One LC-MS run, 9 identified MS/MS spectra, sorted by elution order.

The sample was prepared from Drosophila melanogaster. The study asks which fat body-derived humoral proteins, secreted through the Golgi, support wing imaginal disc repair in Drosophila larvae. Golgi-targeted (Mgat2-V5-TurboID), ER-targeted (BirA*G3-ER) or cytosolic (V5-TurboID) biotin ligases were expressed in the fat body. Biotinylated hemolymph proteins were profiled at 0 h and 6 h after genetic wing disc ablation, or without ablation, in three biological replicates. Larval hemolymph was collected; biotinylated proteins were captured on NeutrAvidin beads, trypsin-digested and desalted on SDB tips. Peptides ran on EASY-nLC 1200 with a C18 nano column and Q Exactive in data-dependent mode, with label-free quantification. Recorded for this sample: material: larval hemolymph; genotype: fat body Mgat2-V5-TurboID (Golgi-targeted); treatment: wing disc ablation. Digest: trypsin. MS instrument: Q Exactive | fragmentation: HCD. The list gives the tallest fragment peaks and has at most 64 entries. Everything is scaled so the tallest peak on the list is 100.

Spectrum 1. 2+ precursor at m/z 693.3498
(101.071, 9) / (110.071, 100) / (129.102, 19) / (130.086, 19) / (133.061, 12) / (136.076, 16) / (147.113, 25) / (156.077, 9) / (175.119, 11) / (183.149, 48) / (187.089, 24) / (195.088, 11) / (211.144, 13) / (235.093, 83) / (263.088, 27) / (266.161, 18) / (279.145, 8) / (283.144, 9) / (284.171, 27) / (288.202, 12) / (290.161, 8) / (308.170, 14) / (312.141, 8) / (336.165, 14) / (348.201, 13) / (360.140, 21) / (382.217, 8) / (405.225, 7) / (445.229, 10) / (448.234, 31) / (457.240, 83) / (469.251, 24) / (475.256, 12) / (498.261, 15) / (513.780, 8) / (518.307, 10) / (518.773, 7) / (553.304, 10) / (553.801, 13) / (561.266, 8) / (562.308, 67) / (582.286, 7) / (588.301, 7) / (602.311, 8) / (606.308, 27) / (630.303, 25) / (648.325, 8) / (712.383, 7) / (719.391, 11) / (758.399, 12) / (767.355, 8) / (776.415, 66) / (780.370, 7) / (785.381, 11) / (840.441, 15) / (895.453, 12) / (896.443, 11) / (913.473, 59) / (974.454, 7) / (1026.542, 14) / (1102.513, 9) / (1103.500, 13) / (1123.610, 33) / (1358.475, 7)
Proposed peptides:
1. C[+45.9877]LPIHGLHGQHK, very likely
Assignments:
(101.071, 9) immonium Q / (110.071, 100) immonium H / (129.102, 19) y1-H2O / (130.086, 19) y1-NH3 / (133.061, 12) unknown / (136.076, 16) unknown / (147.113, 25) y1 / (156.077, 9) unknown / (175.119, 11) unknown / (183.149, 48) internal LP-CO / (187.089, 24) unknown / (195.088, 11) internal HG / (211.144, 13) internal LP / (235.093, 83) a2 / (263.088, 27) b2 / (266.161, 18) y2-H2O / (279.145, 8) unknown / (283.144, 9) unknown / (284.171, 27) y2 / (288.202, 12) unknown / (290.161, 8) unknown / (308.170, 14) internal IHG / (312.141, 8) unknown / (336.165, 14) unknown / (348.201, 13) internal PIH / (360.140, 21) b3 / (382.217, 8) unknown / (405.225, 7) internal PIHG / (445.229, 10) internal HGLH / (448.234, 31) unknown / (457.240, 83) y8^2 / (469.251, 24) y4 / (475.256, 12) unknown / (498.261, 15) unknown / (513.780, 8) y9^2 / (518.307, 10) internal PIHGL / (518.773, 7) unknown / (553.304, 10) unknown / (553.801, 13) y10-NH3^2 / (561.266, 8) unknown / (562.308, 67) y10^2 / (582.286, 7) unknown / (588.301, 7) unknown / (602.311, 8) unknown / (606.308, 27) y5 / (630.303, 25) unknown / (648.325, 8) unknown / (712.383, 7) unknown / (719.391, 11) y6 / (758.399, 12) unknown / (767.355, 8) unknown / (776.415, 66) y7 / (780.370, 7) unknown / (785.381, 11) unknown / (840.441, 15) unknown / (895.453, 12) unknown / (896.443, 11) y8-NH3 / (913.473, 59) y8 / (974.454, 7) unknown / (1026.542, 14) unknown / (1102.513, 9) unknown / (1103.500, 13) unknown / (1123.610, 33) y10 / (1358.475, 7) unknown

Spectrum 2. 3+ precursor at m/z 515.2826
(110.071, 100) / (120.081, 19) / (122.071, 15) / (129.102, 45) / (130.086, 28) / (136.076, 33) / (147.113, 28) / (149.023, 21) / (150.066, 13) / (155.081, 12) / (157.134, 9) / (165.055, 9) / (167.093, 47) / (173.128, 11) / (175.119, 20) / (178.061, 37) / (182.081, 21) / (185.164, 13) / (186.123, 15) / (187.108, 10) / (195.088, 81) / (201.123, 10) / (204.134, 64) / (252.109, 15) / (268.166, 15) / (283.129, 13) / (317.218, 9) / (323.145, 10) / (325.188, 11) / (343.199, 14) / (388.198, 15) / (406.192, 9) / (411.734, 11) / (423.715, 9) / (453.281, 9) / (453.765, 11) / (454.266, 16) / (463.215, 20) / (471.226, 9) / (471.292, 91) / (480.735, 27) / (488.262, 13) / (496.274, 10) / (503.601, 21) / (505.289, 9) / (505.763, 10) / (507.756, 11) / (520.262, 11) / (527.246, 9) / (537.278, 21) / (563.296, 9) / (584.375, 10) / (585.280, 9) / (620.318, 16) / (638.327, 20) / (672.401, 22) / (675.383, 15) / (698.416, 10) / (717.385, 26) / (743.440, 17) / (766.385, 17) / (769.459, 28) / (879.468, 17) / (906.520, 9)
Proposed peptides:
1. GHGATLTHANIPGLGK, near certain
Assignments:
(110.071, 100) immonium H / (120.081, 19) unknown / (122.071, 15) unknown / (129.102, 45) y1-H2O / (130.086, 28) y1-NH3 / (136.076, 33) unknown / (147.113, 28) y1 / (149.023, 21) unknown / (150.066, 13) unknown / (155.081, 12) internal PG / (157.134, 9) unknown / (165.055, 9) unknown / (167.093, 47) a2 / (173.128, 11) unknown / (175.119, 20) unknown / (178.061, 37) unknown / (182.081, 21) unknown / (185.164, 13) unknown / (186.123, 15) y2-H2O / (187.108, 10) y2-NH3 / (195.088, 81) b2 / (201.123, 10) unknown / (204.134, 64) y2 / (252.109, 15) b3 / (268.166, 15) internal IPG / (283.129, 13) unknown / (317.218, 9) y3 / (323.145, 10) b4 / (325.188, 11) internal NIP / (343.199, 14) internal GATL / (388.198, 15) b8^2 / (406.192, 9) unknown / (411.734, 11) unknown / (423.715, 9) b9^2 / (453.281, 9) unknown / (453.765, 11) y9^2 / (454.266, 16) y5-NH3 / (463.215, 20) unknown / (471.226, 9) unknown / (471.292, 91) y5 / (480.735, 27) b10^2 / (488.262, 13) unknown / (496.274, 10) y15^3 / (503.601, 21) unknown / (505.289, 9) unknown / (505.763, 10) unknown / (507.756, 11) unknown / (520.262, 11) unknown / (527.246, 9) unknown / (537.278, 21) b6 / (563.296, 9) unknown / (584.375, 10) y6 / (585.280, 9) unknown / (620.318, 16) b7-H2O / (638.327, 20) b7 / (672.401, 22) unknown / (675.383, 15) y14^2 / (698.416, 10) y7 / (717.385, 26) unknown / (743.440, 17) unknown / (766.385, 17) unknown / (769.459, 28) y8 / (879.468, 17) unknown / (906.520, 9) y9

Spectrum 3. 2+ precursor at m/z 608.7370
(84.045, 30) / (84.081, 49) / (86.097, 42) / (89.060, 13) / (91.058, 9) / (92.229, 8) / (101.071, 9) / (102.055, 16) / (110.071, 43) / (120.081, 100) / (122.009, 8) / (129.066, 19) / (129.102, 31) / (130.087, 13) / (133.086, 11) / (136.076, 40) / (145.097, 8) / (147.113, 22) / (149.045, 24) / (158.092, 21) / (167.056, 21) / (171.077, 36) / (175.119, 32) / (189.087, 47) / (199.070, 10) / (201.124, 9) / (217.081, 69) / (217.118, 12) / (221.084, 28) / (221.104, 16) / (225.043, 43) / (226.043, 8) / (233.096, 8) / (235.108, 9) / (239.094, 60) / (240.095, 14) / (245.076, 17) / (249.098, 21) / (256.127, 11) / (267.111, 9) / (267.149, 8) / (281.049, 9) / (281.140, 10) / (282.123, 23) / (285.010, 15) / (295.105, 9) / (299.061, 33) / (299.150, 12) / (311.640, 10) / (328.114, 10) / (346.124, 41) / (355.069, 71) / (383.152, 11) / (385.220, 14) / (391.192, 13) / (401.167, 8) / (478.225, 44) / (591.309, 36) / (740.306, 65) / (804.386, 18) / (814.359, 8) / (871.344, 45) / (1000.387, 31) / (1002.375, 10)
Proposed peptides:
1. TDEMC[+45.9877]LSSER, very likely
Assignments:
(84.045, 30) immonium E-H2O / (84.081, 49) unknown / (86.097, 42) immonium L/I / (89.060, 13) unknown / (91.058, 9) unknown / (92.229, 8) unknown / (101.071, 9) unknown / (102.055, 16) immonium E / (110.071, 43) unknown / (120.081, 100) unknown / (122.009, 8) unknown / (129.066, 19) unknown / (129.102, 31) unknown / (130.087, 13) unknown / (133.086, 11) unknown / (136.076, 40) unknown / (145.097, 8) unknown / (147.113, 22) unknown / (149.045, 24) unknown / (158.092, 21) y1-NH3 / (167.056, 21) unknown / (171.077, 36) unknown / (175.119, 32) y1 / (189.087, 47) a2 / (199.070, 10) b2-H2O / (201.124, 9) unknown / (217.081, 69) b2 / (217.118, 12) unknown / (221.084, 28) unknown / (221.104, 16) unknown / (225.043, 43) unknown / (226.043, 8) unknown / (233.096, 8) unknown / (235.108, 9) unknown / (239.094, 60) unknown / (240.095, 14) unknown / (245.076, 17) unknown / (249.098, 21) unknown / (256.127, 11) unknown / (267.111, 9) unknown / (267.149, 8) unknown / (281.049, 9) unknown / (281.140, 10) unknown / (282.123, 23) unknown / (285.010, 15) unknown / (295.105, 9) unknown / (299.061, 33) unknown / (299.150, 12) unknown / (311.640, 10) unknown / (328.114, 10) b3-H2O / (346.124, 41) b3 / (355.069, 71) unknown / (383.152, 11) unknown / (385.220, 14) unknown / (391.192, 13) y3 / (401.167, 8) unknown / (478.225, 44) y4 / (591.309, 36) y5 / (740.306, 65) y6 / (804.386, 18) unknown / (814.359, 8) unknown / (871.344, 45) y7 / (1000.387, 31) y8 / (1002.375, 10) unknown

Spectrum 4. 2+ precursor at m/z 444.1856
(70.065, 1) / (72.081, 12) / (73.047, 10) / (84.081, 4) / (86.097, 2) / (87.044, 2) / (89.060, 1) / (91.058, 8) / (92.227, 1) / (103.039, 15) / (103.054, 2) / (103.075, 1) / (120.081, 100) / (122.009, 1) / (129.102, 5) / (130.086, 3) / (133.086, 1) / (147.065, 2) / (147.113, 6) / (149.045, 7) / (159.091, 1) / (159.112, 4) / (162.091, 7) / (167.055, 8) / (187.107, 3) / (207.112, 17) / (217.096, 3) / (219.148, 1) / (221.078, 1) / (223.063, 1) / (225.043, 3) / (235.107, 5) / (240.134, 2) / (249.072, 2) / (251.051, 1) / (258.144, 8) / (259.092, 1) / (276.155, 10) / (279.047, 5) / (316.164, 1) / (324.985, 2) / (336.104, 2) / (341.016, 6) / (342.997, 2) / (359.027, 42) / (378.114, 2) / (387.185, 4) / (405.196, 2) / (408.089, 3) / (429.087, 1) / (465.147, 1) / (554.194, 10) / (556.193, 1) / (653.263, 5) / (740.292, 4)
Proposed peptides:
1. FSVC[+45.9877]EEK, very likely
Assignments:
(70.065, 1) unknown / (72.081, 12) immonium V / (73.047, 10) unknown / (84.081, 4) immonium K-NH3 / (86.097, 2) unknown / (87.044, 2) unknown / (89.060, 1) unknown / (91.058, 8) unknown / (92.227, 1) unknown / (103.039, 15) unknown / (103.054, 2) unknown / (103.075, 1) unknown / (120.081, 100) immonium F / (122.009, 1) unknown / (129.102, 5) y1-H2O / (130.086, 3) y1-NH3 / (133.086, 1) unknown / (147.065, 2) unknown / (147.113, 6) y1 / (149.045, 7) unknown / (159.091, 1) unknown / (159.112, 4) internal SV-CO / (162.091, 7) unknown / (167.055, 8) unknown / (187.107, 3) internal SV / (207.112, 17) a2 / (217.096, 3) b2-H2O / (219.148, 1) unknown / (221.078, 1) internal VC[+45.9877]-CO / (223.063, 1) unknown / (225.043, 3) unknown / (235.107, 5) b2 / (240.134, 2) unknown / (249.072, 2) internal VC[+45.9877] / (251.051, 1) internal C[+45.9877]E-CO / (258.144, 8) y2-H2O / (259.092, 1) internal EE / (276.155, 10) y2 / (279.047, 5) internal C[+45.9877]E / (316.164, 1) b3-H2O / (324.985, 2) unknown / (336.104, 2) internal SVC[+45.9877] / (341.016, 6) unknown / (342.997, 2) unknown / (359.027, 42) unknown / (378.114, 2) internal VC[+45.9877]E / (387.185, 4) y3-H2O / (405.196, 2) y3 / (408.089, 3) internal C[+45.9877]EE / (429.087, 1) unknown / (465.147, 1) internal SVC[+45.9877]E / (554.194, 10) y4 / (556.193, 1) unknown / (653.263, 5) y5 / (740.292, 4) y6

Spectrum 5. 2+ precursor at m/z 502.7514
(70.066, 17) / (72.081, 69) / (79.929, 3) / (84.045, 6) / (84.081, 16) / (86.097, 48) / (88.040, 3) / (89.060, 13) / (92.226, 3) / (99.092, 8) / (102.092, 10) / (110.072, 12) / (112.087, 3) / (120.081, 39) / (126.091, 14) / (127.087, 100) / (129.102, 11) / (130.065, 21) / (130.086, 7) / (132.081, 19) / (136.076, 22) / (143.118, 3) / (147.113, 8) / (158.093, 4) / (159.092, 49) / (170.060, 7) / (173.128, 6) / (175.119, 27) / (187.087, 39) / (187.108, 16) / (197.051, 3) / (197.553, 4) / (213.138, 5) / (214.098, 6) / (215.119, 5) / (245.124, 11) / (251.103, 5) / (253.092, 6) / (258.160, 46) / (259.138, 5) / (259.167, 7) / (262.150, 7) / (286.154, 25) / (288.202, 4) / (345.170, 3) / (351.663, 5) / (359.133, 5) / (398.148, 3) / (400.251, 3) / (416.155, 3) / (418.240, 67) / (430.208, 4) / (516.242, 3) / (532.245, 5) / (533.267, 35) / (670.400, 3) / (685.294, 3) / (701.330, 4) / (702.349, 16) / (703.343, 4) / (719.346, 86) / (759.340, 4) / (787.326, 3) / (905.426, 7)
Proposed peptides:
1. VWWDGVSR, near certain
Assignments:
(70.066, 17) unknown / (72.081, 69) immonium V / (79.929, 3) unknown / (84.045, 6) unknown / (84.081, 16) unknown / (86.097, 48) unknown / (88.040, 3) immonium D / (89.060, 13) unknown / (92.226, 3) unknown / (99.092, 8) unknown / (102.092, 10) unknown / (110.072, 12) unknown / (112.087, 3) immonium R-NH3 / (120.081, 39) unknown / (126.091, 14) unknown / (127.087, 100) unknown / (129.102, 11) unknown / (130.065, 21) unknown / (130.086, 7) unknown / (132.081, 19) unknown / (136.076, 22) unknown / (143.118, 3) unknown / (147.113, 8) unknown / (158.093, 4) y1-NH3 / (159.092, 49) immonium W / (170.060, 7) unknown / (173.128, 6) unknown / (175.119, 27) y1 / (187.087, 39) unknown / (187.108, 16) internal VS / (197.051, 3) unknown / (197.553, 4) unknown / (213.138, 5) unknown / (214.098, 6) unknown / (215.119, 5) unknown / (245.124, 11) y2-NH3 / (251.103, 5) unknown / (253.092, 6) unknown / (258.160, 46) a2 / (259.138, 5) unknown / (259.167, 7) unknown / (262.150, 7) y2 / (286.154, 25) b2 / (288.202, 4) unknown / (345.170, 3) unknown / (351.663, 5) y6-NH3^2 / (359.133, 5) internal WDG / (398.148, 3) unknown / (400.251, 3) unknown / (416.155, 3) unknown / (418.240, 67) y4 / (430.208, 4) unknown / (516.242, 3) y5-NH3 / (532.245, 5) unknown / (533.267, 35) y5 / (670.400, 3) unknown / (685.294, 3) unknown / (701.330, 4) y6-H2O / (702.349, 16) unknown / (703.343, 4) unknown / (719.346, 86) y6 / (759.340, 4) unknown / (787.326, 3) unknown / (905.426, 7) y7

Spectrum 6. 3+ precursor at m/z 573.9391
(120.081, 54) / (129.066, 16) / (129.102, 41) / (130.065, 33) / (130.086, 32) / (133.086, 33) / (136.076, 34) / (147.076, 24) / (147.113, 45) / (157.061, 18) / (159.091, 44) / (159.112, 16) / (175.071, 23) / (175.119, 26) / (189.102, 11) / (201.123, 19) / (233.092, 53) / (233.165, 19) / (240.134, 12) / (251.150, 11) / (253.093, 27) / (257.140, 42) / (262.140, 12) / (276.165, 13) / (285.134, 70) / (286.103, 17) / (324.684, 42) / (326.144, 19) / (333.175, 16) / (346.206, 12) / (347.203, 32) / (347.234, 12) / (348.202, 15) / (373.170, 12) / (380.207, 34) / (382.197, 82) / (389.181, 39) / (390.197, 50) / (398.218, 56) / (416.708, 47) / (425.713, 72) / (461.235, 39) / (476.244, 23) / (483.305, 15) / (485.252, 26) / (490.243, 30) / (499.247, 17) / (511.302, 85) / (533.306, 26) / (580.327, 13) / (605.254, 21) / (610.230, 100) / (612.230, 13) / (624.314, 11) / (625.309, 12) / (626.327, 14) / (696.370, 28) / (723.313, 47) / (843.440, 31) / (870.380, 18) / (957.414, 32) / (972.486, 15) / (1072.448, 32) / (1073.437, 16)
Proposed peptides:
1. HFILHDSFIC[+45.9877]AGGEK, very likely
Assignments:
(120.081, 54) immonium F / (129.066, 16) internal AG / (129.102, 41) y1-H2O / (130.065, 33) unknown / (130.086, 32) y1-NH3 / (133.086, 33) unknown / (136.076, 34) unknown / (147.076, 24) unknown / (147.113, 45) y1 / (157.061, 18) unknown / (159.091, 44) unknown / (159.112, 16) unknown / (175.071, 23) unknown / (175.119, 26) unknown / (189.102, 11) unknown / (201.123, 19) unknown / (233.092, 53) unknown / (233.165, 19) unknown / (240.134, 12) unknown / (251.150, 11) internal LH / (253.093, 27) internal HD / (257.140, 42) a2 / (262.140, 12) unknown / (276.165, 13) unknown / (285.134, 70) b2 / (286.103, 17) unknown / (324.684, 42) b5^2 / (326.144, 19) unknown / (333.175, 16) y3 / (346.206, 12) unknown / (347.203, 32) unknown / (347.234, 12) unknown / (348.202, 15) unknown / (373.170, 12) y4-NH3 / (380.207, 34) b3-H2O / (382.197, 82) b6^2 / (389.181, 39) unknown / (390.197, 50) y4 / (398.218, 56) b3 / (416.708, 47) b7-H2O^2 / (425.713, 72) b7^2 / (461.235, 39) y5 / (476.244, 23) unknown / (483.305, 15) a4 / (485.252, 26) unknown / (490.243, 30) b8-H2O^2 / (499.247, 17) b8^2 / (511.302, 85) b4 / (533.306, 26) unknown / (580.327, 13) unknown / (605.254, 21) y11^2 / (610.230, 100) y6 / (612.230, 13) unknown / (624.314, 11) unknown / (625.309, 12) unknown / (626.327, 14) unknown / (696.370, 28) unknown / (723.313, 47) y7 / (843.440, 31) unknown / (870.380, 18) y8 / (957.414, 32) y9 / (972.486, 15) unknown / (1072.448, 32) y10 / (1073.437, 16) unknown
Likely interfering peptide: SSEFYWTVK (2+), giving b2 175.071, y4 533.306, y5 696.370, y6 843.440, y7 972.486

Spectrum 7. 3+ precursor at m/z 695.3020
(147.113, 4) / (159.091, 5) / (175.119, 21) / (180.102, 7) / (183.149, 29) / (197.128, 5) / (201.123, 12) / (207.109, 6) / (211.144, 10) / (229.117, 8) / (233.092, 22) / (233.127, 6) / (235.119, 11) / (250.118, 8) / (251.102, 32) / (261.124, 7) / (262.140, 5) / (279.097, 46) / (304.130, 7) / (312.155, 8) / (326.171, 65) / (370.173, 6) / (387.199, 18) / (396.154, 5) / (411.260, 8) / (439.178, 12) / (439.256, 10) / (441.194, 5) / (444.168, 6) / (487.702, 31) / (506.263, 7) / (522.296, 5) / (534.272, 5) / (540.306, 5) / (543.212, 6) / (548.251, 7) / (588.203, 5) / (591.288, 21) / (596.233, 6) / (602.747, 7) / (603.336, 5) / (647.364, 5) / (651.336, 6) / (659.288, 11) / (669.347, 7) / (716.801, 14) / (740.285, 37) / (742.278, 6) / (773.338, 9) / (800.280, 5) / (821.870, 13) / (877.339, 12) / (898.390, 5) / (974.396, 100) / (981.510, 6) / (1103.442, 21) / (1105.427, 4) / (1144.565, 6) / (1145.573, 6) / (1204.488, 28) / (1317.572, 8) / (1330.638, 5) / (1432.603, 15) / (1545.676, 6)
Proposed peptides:
1. YDYPLDLTEPHC[+45.9877]GFPDR, very likely
Assignments:
(147.113, 4) unknown / (159.091, 5) unknown / (175.119, 21) y1 / (180.102, 7) unknown / (183.149, 29) internal PL-CO / (197.128, 5) unknown / (201.123, 12) internal LD-CO / (207.109, 6) unknown / (211.144, 10) internal PL / (229.117, 8) internal LD / (233.092, 22) unknown / (233.127, 6) internal YP-CO / (235.119, 11) internal PH / (250.118, 8) unknown / (251.102, 32) a2 / (261.124, 7) internal YP / (262.140, 5) unknown / (279.097, 46) b2 / (304.130, 7) unknown / (312.155, 8) unknown / (326.171, 65) internal PLD / (370.173, 6) y3-NH3 / (387.199, 18) y3 / (396.154, 5) unknown / (411.260, 8) unknown / (439.178, 12) y7^2 / (439.256, 10) internal PLDL / (441.194, 5) unknown / (444.168, 6) unknown / (487.702, 31) y8^2 / (506.263, 7) unknown / (522.296, 5) unknown / (534.272, 5) y4 / (540.306, 5) internal PLDLT / (543.212, 6) unknown / (548.251, 7) y14^3 / (588.203, 5) internal PHC[+45.9877]GF / (591.288, 21) y5 / (596.233, 6) unknown / (602.747, 7) y10^2 / (603.336, 5) unknown / (647.364, 5) unknown / (651.336, 6) unknown / (659.288, 11) y11^2 / (669.347, 7) internal PLDLTE / (716.801, 14) y12^2 / (740.285, 37) y6 / (742.278, 6) unknown / (773.338, 9) y13^2 / (800.280, 5) unknown / (821.870, 13) y14^2 / (877.339, 12) y7 / (898.390, 5) unknown / (974.396, 100) y8 / (981.510, 6) unknown / (1103.442, 21) y9 / (1105.427, 4) unknown / (1144.565, 6) unknown / (1145.573, 6) unknown / (1204.488, 28) y10 / (1317.572, 8) y11 / (1330.638, 5) unknown / (1432.603, 15) y12 / (1545.676, 6) y13

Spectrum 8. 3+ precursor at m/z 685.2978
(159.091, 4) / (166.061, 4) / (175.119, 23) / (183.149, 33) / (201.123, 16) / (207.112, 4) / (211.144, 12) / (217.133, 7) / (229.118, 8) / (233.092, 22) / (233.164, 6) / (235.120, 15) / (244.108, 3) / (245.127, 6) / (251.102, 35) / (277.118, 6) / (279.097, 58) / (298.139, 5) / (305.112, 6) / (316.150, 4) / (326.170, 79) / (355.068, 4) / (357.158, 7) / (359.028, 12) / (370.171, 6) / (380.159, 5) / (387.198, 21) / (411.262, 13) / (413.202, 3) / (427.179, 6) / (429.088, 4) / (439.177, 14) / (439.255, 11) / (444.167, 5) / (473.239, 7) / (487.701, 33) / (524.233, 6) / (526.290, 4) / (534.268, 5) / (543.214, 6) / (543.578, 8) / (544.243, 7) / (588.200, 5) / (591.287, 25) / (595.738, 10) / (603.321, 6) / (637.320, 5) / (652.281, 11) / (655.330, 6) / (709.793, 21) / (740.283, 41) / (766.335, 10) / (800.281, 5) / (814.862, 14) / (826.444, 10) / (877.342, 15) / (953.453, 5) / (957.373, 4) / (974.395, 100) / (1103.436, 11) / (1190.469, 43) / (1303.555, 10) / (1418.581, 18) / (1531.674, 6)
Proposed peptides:
1. YDFPLDISEPHC[+45.9877]GFPDR, very likely
Assignments:
(159.091, 4) unknown / (166.061, 4) unknown / (175.119, 23) y1 / (183.149, 33) internal PL-CO / (201.123, 16) internal IS / (207.112, 4) unknown / (211.144, 12) internal PL / (217.133, 7) internal FP-CO / (229.118, 8) internal LD / (233.092, 22) unknown / (233.164, 6) unknown / (235.120, 15) internal PH / (244.108, 3) unknown / (245.127, 6) internal FP / (251.102, 35) a2 / (277.118, 6) unknown / (279.097, 58) b2 / (298.139, 5) internal DIS-H2O / (305.112, 6) unknown / (316.150, 4) internal DIS / (326.170, 79) internal PLD / (355.068, 4) unknown / (357.158, 7) unknown / (359.028, 12) unknown / (370.171, 6) y3-NH3 / (380.159, 5) unknown / (387.198, 21) y3 / (411.262, 13) unknown / (413.202, 3) unknown / (427.179, 6) unknown / (429.088, 4) unknown / (439.177, 14) y7^2 / (439.255, 11) internal PLDI / (444.167, 5) unknown / (473.239, 7) internal DFPL / (487.701, 33) y8^2 / (524.233, 6) unknown / (526.290, 4) unknown / (534.268, 5) y4 / (543.214, 6) y9-H2O^2 / (543.578, 8) y14^3 / (544.243, 7) unknown / (588.200, 5) internal PHC[+45.9877]GF / (591.287, 25) y5 / (595.738, 10) y10^2 / (603.321, 6) unknown / (637.320, 5) unknown / (652.281, 11) y11^2 / (655.330, 6) internal PLDISE / (709.793, 21) y12^2 / (740.283, 41) y6 / (766.335, 10) y13^2 / (800.281, 5) unknown / (814.862, 14) y14^2 / (826.444, 10) unknown / (877.342, 15) y7 / (953.453, 5) unknown / (957.373, 4) y8-NH3 / (974.395, 100) y8 / (1103.436, 11) y9 / (1190.469, 43) y10 / (1303.555, 10) y11 / (1418.581, 18) y12 / (1531.674, 6) y13

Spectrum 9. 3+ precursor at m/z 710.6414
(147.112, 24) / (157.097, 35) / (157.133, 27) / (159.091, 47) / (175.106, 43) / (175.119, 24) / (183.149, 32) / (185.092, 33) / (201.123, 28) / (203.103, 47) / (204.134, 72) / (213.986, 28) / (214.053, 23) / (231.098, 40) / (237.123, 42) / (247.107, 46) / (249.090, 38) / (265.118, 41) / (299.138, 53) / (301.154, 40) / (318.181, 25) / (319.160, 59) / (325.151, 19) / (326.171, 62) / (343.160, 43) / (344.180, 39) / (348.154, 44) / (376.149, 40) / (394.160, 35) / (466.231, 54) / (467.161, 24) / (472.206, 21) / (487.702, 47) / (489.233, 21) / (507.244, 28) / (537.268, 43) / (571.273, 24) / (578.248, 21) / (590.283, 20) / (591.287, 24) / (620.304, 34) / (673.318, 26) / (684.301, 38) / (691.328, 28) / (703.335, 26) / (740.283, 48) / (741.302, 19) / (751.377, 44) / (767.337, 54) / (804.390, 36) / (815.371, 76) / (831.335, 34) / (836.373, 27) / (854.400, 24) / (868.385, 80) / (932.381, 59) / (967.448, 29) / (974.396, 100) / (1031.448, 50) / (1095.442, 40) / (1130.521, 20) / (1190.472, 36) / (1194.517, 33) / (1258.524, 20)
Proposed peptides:
1. TTYTELYYYTM[+15.9949]M[+15.9949]AFDGK, near certain
Assignments:
(147.112, 24) y1 / (157.097, 35) unknown / (157.133, 27) unknown / (159.091, 47) unknown / (175.106, 43) a2 / (175.119, 24) unknown / (183.149, 32) unknown / (185.092, 33) b2-H2O / (201.123, 28) unknown / (203.103, 47) b2 / (204.134, 72) y2 / (213.986, 28) unknown / (214.053, 23) unknown / (231.098, 40) unknown / (237.123, 42) unknown / (247.107, 46) unknown / (249.090, 38) unknown / (265.118, 41) unknown / (299.138, 53) unknown / (301.154, 40) y3-H2O / (318.181, 25) unknown / (319.160, 59) y3 / (325.151, 19) unknown / (326.171, 62) internal TEL-H2O / (343.160, 43) unknown / (344.180, 39) internal TEL / (348.154, 44) b3-H2O / (376.149, 40) internal YTE-H2O / (394.160, 35) internal YTE / (466.231, 54) y4 / (467.161, 24) internal TM[+15.9949]M[+15.9949]A / (472.206, 21) unknown / (487.702, 47) unknown / (489.233, 21) unknown / (507.244, 28) internal YTEL / (537.268, 43) y5 / (571.273, 24) unknown / (578.248, 21) b5-H2O / (590.283, 20) unknown / (591.287, 24) unknown / (620.304, 34) y6-CH4SO / (673.318, 26) unknown / (684.301, 38) y6 / (691.328, 28) b6-H2O / (703.335, 26) unknown / (740.283, 48) unknown / (741.302, 19) unknown / (751.377, 44) unknown / (767.337, 54) y7-CH4SO / (804.390, 36) unknown / (815.371, 76) unknown / (831.335, 34) y7 / (836.373, 27) unknown / (854.400, 24) b7-H2O / (868.385, 80) y8-CH4SO / (932.381, 59) y8 / (967.448, 29) unknown / (974.396, 100) unknown / (1031.448, 50) y9-CH4SO / (1095.442, 40) y9 / (1130.521, 20) unknown / (1190.472, 36) unknown / (1194.517, 33) y10-CH4SO / (1258.524, 20) y10